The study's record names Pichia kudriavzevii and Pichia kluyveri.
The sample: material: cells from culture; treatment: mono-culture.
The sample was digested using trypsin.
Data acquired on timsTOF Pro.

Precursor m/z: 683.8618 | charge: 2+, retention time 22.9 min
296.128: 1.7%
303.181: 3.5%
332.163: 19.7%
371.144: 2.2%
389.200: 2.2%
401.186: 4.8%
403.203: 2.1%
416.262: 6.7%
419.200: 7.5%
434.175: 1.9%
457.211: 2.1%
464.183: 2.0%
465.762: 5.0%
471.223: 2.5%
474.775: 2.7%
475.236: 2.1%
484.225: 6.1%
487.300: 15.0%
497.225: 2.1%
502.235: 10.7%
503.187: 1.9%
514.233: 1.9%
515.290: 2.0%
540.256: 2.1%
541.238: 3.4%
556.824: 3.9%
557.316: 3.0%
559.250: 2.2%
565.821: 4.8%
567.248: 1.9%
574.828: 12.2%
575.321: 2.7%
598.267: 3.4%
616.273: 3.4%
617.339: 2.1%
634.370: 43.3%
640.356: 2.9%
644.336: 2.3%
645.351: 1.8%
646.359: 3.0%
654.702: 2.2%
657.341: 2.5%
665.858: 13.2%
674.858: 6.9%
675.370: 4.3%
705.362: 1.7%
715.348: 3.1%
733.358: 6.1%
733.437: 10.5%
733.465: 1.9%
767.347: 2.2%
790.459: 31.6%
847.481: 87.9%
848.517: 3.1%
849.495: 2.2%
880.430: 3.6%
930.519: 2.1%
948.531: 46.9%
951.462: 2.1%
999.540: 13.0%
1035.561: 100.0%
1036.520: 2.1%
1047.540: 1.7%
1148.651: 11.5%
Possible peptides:
#1 SMISTGGVFALGAR | 99%
Chemical formula: C59H99N17O18S; Theoretical neutral mass: 1365.7075 Da; Cleavages seen: 11 of 13; Precursor neutral mass: 1365.709 Da; Stretches of unproven order: G12-R14
Annotation: y3 (303.18); b3 (332.16); b4-H2O (401.19); y4 (416.26); b4 (419.20); y10-H2O(2+) (465.76); y10(2+) (474.78); y5 (487.30); b5-H2O (502.24); b6-H2O (559.25); y12-H2O(2+) (565.82); y12(2+) (574.83); b7-H2O (616.27); y6-NH3 (617.34); y6 (634.37); y13(2+) (640.36); p-H2O(2+) (674.86); a8 (705.36); b8-H2O (715.35); b8 (733.36); y7 (733.44); y8 (790.46); y9 (847.48); b9 (880.43); y10-H2O (930.52); y10 (948.53); b10 (951.46); y11 (1035.56); y12 (1148.65)